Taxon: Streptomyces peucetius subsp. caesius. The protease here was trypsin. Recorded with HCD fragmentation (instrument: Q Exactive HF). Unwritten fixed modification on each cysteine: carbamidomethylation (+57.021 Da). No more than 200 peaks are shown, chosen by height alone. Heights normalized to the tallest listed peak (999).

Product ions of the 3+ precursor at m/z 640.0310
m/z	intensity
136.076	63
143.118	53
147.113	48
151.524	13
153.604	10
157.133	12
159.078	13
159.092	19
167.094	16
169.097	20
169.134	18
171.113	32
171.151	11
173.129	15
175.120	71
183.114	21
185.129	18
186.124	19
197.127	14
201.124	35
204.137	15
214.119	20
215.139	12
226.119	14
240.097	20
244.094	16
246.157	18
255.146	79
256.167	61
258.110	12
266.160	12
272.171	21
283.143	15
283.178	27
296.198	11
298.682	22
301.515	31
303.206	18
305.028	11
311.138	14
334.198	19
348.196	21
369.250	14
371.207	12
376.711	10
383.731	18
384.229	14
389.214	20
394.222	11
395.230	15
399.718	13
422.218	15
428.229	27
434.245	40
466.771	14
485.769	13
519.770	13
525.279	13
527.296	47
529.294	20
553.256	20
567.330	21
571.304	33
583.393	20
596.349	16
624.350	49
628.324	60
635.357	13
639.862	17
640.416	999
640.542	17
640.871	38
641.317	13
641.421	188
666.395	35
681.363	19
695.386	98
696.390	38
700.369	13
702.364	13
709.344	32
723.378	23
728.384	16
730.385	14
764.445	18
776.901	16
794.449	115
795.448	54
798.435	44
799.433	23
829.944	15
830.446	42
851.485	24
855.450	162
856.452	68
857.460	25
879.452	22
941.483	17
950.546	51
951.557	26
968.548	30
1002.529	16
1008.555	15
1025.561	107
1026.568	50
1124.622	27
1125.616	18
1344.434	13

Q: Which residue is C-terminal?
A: Lysine (K).

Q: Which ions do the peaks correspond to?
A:
mz,ion
143.118,internal VA-CO
147.113,y1
171.113,internal VA
186.124,internal GK
214.119,internal NV
226.119,b3
255.146,a4
256.167,internal VVG
283.143,b4
283.178,internal PGK
303.206,y3
348.196,b8²⁺
369.250,internal VAVV
371.207,y7²⁺
389.214,b9-NH3²⁺
399.718,y8²⁺
428.229,y9²⁺
434.245,y4
466.771,b11-H2O²⁺
525.279,b6
567.330,internal PGKNVA
571.304,y5
624.350,b7
628.324,y6
695.386,b8
696.390,b8+i
794.449,b9
795.448,b9+i
798.435,y8
799.433,y8+i
855.450,y9
856.452,y9+i
857.460,y9+2i
950.546,b11
951.557,b11+i
968.548,y10
1025.561,y11
1026.568,y11+i
1124.622,y12
1125.616,y12+i

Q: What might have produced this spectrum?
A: AGPGKNVAVVGLGGLGHMGVK
Certainty: 99%
Lower-ranked matches: none

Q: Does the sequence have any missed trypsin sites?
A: n = 1; after K5.

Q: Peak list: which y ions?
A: y1, y3, y4, y5, y6, y7, y8, y9, y10, y11 and y12.